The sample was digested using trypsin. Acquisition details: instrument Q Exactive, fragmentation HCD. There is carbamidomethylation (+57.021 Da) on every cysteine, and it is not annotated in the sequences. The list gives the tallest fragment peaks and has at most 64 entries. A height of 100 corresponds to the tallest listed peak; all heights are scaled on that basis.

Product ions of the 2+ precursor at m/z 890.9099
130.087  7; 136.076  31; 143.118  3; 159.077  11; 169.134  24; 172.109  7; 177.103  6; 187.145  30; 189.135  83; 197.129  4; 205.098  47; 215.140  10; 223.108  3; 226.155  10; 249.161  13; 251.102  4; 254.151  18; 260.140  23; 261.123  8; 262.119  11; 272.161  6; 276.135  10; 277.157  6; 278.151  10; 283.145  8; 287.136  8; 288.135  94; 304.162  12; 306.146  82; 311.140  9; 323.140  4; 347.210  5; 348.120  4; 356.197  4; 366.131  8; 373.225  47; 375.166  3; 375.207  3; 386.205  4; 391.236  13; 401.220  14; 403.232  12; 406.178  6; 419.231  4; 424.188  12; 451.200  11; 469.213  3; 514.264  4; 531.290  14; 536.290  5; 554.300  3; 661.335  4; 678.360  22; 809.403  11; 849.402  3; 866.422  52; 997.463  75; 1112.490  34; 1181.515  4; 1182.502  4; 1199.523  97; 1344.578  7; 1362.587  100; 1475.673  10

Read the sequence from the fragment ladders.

The precursor m/z of 890.9099 at charge 2+ translates to a neutral mass of 1779.805 Da.

y ladder, starting at 19.018 for water plus a proton, read from the C-terminus:
y? 189.135: +170.117 = a gap, perhaps A + V, or G + L/I
y? 304.162: +115.027 = D
y? 403.232: +99.070 = V
y? 531.290: +128.058 = Q
y? 678.360: +147.070 = F
y? 809.403: +131.043 = M
y? 866.422: +57.019 = G
y? 997.463: +131.041 = M
y? 1112.490: +115.027 = D
y? 1199.523: +87.033 = S
y? 1362.587: +163.064 = Y
y? 1475.673: +113.086 = L/I
MH+ minus the last y ion: 305.14 = a gap, not read here

Reading from the N-terminal end, the b series starts at a proton (1.007):
b2 205.098: +204.091 = a gap, perhaps F + G
b3 306.146: +101.048 = T
b4 419.231: +113.085 = L/I

Sequence with mass gaps: {204.091}TLYSDMGMFQVD{170.117}. I and L are not distinguished.

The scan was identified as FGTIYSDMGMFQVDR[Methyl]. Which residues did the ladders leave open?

Gap 204.091 -> FG (204.090)
Gap 170.117 -> R[Methyl] (170.117)
Whole peptide: calculated 1779.796 Da, measured 1779.805.

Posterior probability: 0.90
Fragment ions: 189.135 is y(1), 304.162 is y(2), 403.232 is y(3), 531.290 is y(4), 678.360 is y(5), 809.403 is y(6), 866.422 is y(7), 997.463 is y(8), 1112.490 is y(9), 1199.523 is y(10), 1362.587 is y(11), 1475.673 is y(12), 205.098 is b(2), 306.146 is b(3), 419.231 is b(4), 172.109 is y(1)-NH3, 287.136 is y(2)-NH3, 386.205 is y(3)-NH3, 514.264 is y(4)-NH3, 661.335 is y(5)-NH3, 849.402 is y(7)-NH3, 1181.515 is y(10)-H2O, 1182.502 is y(10)-NH3, 1344.578 is y(11)-H2O, 288.135 is b(3)-H2O, 401.220 is b(4)-H2O, 177.103 is a(2), 278.151 is a(3), 391.236 is a(4), 159.077 is internal-GT, 187.145 is internal-TI-CO, 197.129 is internal-TI-H2O, 215.140 is internal-TI, 223.108 is internal-YS-CO, 249.161 is internal-IY-CO, 251.102 is internal-YS, 254.151 is internal-GTI-H2O, 272.161 is internal-GTI, 276.135 is internal-FQ, 277.157 is internal-IY, 348.120 is internal-YSD-H2O, 366.131 is internal-YSD, 375.207 is internal-FQV, 136.076 is imm. Y